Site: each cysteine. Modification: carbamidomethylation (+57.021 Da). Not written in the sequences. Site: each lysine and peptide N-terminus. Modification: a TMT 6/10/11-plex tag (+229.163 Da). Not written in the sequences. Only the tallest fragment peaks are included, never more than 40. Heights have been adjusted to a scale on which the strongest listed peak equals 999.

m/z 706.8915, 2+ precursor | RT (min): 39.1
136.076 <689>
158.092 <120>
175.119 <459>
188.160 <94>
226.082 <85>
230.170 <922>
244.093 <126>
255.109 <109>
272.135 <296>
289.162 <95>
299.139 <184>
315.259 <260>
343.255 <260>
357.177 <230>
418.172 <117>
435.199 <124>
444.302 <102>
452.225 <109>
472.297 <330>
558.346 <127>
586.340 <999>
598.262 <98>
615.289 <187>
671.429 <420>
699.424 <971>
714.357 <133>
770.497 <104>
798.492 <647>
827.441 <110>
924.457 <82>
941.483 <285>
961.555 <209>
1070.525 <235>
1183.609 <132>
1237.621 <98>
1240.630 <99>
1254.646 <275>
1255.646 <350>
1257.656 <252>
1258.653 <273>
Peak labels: 175.119 y1 +R; 289.162 y2 +N; 452.225 y3 +Y; 615.289 y4 +Y; 714.357 y5 +V; 827.441 y6 +L; 941.483 y7 +N; 1070.525 y8 +E; 343.255 b1 +L; 472.297 b2 +E; 586.340 b3 +N; 699.424 b4 +L; 798.492 b5 +V; 961.555 b6 +Y; 158.092 y1-NH3; 272.135 y2-NH3; 435.199 y3-NH3; 598.262 y4-NH3; 924.457 y7-NH3; 315.259 a1; 444.302 a2; 558.346 a3; 671.429 a4; 770.497 a5; 226.082 internal EN-H2O; 244.093 internal EN; 357.177 internal ENL; 136.076 imm(Y); 230.170 cleaved tag
Proposed sequence: LENLVYYNR - 99%
Modifications: only the fixed ones
Elemental formula: C62[13C]4H102N15[15N]O18
Monoisotopic mass: 1411.7663 Da
Mass error: +1.6 ppm
Matched intensity: 82%
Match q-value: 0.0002
Protein: CaM kinase-like vesicle-associated protein (Camkv, Q63092)
Taxon: Rattus norvegicus
Neutral mass: 1411.768 Da

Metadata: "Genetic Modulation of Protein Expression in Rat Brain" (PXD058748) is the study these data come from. Taxonomy: Rattus norvegicus. Proteins were digested with trypsin. The fragmentation method was HCD, and the measurements were made on Orbitrap Fusion.